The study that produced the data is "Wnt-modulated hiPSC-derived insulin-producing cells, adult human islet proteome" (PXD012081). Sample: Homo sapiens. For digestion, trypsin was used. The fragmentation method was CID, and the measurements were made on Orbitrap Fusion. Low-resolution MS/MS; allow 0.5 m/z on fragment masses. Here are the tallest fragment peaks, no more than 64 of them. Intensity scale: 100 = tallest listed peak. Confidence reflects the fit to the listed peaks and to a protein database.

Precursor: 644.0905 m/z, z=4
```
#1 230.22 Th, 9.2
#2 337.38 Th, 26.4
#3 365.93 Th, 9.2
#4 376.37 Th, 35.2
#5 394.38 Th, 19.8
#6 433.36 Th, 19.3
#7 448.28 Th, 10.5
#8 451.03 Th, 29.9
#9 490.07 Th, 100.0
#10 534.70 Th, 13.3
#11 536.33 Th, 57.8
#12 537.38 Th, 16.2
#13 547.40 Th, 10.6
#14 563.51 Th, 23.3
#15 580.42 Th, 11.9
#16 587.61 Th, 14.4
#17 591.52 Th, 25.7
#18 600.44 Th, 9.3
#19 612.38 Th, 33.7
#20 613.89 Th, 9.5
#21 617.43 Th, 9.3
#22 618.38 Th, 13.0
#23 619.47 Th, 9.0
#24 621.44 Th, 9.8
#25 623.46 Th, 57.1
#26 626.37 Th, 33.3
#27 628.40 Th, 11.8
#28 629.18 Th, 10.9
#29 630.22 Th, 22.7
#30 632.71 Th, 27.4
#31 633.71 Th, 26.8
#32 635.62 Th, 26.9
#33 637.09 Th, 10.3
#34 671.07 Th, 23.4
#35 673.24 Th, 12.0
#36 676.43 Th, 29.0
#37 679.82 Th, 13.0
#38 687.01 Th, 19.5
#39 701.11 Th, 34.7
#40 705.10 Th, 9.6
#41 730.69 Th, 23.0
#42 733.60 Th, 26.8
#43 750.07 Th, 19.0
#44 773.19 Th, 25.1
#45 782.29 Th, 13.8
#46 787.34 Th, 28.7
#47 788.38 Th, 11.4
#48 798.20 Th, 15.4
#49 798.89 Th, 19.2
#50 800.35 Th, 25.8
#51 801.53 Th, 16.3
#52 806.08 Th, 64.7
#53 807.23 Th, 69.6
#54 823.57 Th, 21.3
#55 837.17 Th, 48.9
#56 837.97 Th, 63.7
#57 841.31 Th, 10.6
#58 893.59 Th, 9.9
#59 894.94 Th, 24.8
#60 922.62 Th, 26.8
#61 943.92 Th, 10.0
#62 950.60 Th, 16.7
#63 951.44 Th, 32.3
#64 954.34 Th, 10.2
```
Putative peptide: [TMT6plex]-FK[TMT6plex]EDFFQSGEIGGHC[Carbamidomethyl]K[TMT6plex] [99%]
Precursor mass error: -0.9 ppm; Cleavages seen: 11 of 15; Residues the ladder does not order: F1-D4, S8-G9
Fragment ions: 337.38 y(3)^2, 365.93 y(4)^2, 376.37 y(1), 394.38 y(5)^2, 490.07 b(4)^2, 536.33 y(2), 537.38 y(2) iso1, 563.51 b(5)^2, 587.61 y(9)^2, 637.09 b(6)^2, 673.24 y(3), 701.11 b(7)^2, 773.19 b(9)^2, 787.34 y(5), 788.38 y(5) iso1, 837.17 b(10)^2, 922.62 b(12)^2, 951.44 b(13)^2